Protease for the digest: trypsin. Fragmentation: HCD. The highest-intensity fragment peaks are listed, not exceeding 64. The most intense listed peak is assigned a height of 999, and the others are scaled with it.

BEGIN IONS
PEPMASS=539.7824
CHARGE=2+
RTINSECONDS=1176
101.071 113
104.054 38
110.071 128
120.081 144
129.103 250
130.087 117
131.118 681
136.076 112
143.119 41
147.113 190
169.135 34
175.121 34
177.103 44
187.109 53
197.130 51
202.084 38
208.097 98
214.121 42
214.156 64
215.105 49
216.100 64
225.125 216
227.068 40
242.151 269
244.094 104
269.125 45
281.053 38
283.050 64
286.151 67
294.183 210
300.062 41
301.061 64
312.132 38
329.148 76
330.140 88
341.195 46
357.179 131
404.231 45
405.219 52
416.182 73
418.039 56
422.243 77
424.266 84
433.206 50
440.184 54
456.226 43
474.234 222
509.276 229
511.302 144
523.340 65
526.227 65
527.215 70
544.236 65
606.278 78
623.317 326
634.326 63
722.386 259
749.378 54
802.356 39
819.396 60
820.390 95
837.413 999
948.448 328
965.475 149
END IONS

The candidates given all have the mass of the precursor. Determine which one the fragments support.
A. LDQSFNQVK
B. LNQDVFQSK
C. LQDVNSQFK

Option C: LQDVNSQFK.

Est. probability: 99%
Ion assignments: 101.071 = immonium Q; 120.081 = immonium F; 129.103 = y(1)-H2O; 130.087 = y(1)-NH3; 147.113 = y(1); 187.109 = int. DV-CO; 202.084 = int. NS; 214.121 = int. VN; 214.156 = a(2); 215.105 = int. DV; 216.100 = int. SQ; 225.125 = b(2)-NH3; 242.151 = b(2); 244.094 = int. QD; 294.183 = y(2); 312.132 = int. NSQ-H2O; 329.148 = int. DVN; 330.140 = int. NSQ; 357.179 = b(3); 404.231 = y(3)-H2O; 405.219 = y(3)-NH3; 416.182 = int. DVNS; 422.243 = y(3); 474.234 = y(8)-H2O^2; 509.276 = y(4); 623.317 = y(5); 722.386 = y(6); 819.396 = y(7)-H2O; 820.390 = y(7)-NH3; 837.413 = y(7); 948.448 = y(8)-NH3; 965.475 = y(8)
Another precursor seems to contribute: RAPVVTIMGHVDHGK/3 at m/z 539.63, with 341.195 = y(3); 424.266 = b(4); 523.340 = b(5); 749.378 = y(7)